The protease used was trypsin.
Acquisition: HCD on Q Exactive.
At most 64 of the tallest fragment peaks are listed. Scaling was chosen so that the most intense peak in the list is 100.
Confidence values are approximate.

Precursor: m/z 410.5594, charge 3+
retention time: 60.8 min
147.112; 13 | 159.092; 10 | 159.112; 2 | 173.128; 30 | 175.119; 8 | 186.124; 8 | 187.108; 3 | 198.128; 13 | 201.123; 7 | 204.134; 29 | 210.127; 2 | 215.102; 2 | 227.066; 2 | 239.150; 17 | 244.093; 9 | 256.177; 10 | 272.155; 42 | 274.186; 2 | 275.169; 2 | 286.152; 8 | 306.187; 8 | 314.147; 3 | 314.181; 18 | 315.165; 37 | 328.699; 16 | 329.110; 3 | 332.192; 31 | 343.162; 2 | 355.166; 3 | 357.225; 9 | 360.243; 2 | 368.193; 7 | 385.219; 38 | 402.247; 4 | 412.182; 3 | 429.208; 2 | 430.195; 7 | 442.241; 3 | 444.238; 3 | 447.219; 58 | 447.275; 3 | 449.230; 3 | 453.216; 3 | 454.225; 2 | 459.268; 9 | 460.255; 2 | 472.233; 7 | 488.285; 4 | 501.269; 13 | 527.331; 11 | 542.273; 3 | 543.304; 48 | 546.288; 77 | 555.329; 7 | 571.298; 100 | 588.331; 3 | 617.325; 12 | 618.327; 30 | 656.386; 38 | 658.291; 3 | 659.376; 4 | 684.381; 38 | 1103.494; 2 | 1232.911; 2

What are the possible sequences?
{"VREWLVDQGK": "very strong"}

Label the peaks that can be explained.
147.112 (y(1)) | 204.134 (y(2)) | 332.192 (y(3)) | 447.219 (y(4)) | 546.288 (y(5)) | 659.376 (y(6)) | 256.177 (b(2)) | 385.219 (b(3)) | 571.298 (b(4)) | 286.152 (b(4)^2+) | 684.381 (b(5)) | 186.124 (y(2)-H2O) | 187.108 (y(2)-NH3) | 314.181 (y(3)-H2O) | 315.165 (y(3)-NH3) | 429.208 (y(4)-H2O) | 430.195 (y(4)-NH3) | 239.150 (b(2)-NH3) | 368.193 (b(3)-NH3) | 357.225 (a(3)) | 543.304 (a(4)) | 656.386 (a(5)) | 215.102 (internal VD) | 244.093 (internal DQ) | 343.162 (internal VDQ) | 472.233 (internal REW) | 159.092 (imm. W)

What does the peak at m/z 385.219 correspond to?
The peak at m/z 385.219 is assigned to b(3), which represents the first 3 residues (VRE), charge 1+.

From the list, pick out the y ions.
y1, y2, y3, y4, y5 and y6.

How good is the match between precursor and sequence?
The deviation from the calculated m/z of 410.5594 is 0.0 ppm.